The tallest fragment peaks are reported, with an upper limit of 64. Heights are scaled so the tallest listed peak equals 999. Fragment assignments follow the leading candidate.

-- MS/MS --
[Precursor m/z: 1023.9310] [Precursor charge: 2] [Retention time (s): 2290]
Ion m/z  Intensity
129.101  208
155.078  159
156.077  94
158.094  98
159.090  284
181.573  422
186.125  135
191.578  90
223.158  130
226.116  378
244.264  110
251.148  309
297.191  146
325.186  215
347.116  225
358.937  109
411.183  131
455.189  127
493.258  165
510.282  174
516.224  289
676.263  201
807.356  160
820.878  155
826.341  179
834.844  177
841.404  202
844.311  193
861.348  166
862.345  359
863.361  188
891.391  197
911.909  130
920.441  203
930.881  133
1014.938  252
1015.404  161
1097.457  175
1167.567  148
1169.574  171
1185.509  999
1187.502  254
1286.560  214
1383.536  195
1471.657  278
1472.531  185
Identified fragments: y_4 at 516.224 | y_5 at 676.263 | y_7 at 861.348 | y_11 at 1185.509 | y_12 at 1286.560 | y_14 at 1471.657 | y_17++ at 930.881 | b_2 at 347.116 | b_7 at 862.345 | b_15++ at 834.844 | b_16++ at 891.391 | y_7-NH3 at 844.311 | b_15-NH3++ at 826.341 | parent-H2O++ at 1014.938 | parent-NH3++ at 1015.404 | int GK at 186.125 | int PGA at 226.116 | int HL at 251.148 | int PGAV at 325.186 | W immonium at 159.090
Peptide call: WC(cam)NDGKTPGAVNAC(cam)HLSC(cam) (confidence 0.99)
Chemical formula: C83H127N27O28S3; Calculated monoisotopic mass: 2045.8506 Da; Bonds covered: 10 of 17; Protein: Lysozyme C (LYZ, P61626); Observed mass: 2045.847 Da; Residues whose order the peaks leave open: N3-D4, G5-K6, P8-V11, N12-A13, S17-C18

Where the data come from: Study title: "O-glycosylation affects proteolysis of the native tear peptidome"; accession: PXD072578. The sample was sourced from Homo sapiens. Experimental condition: material: tear fluid; extract: endogenous peptides (10 kDa filtrate). Note that the peptides were measured with no protease digestion. Tandem mass spectra were obtained on Orbitrap Eclipse by means of HCD fragmentation.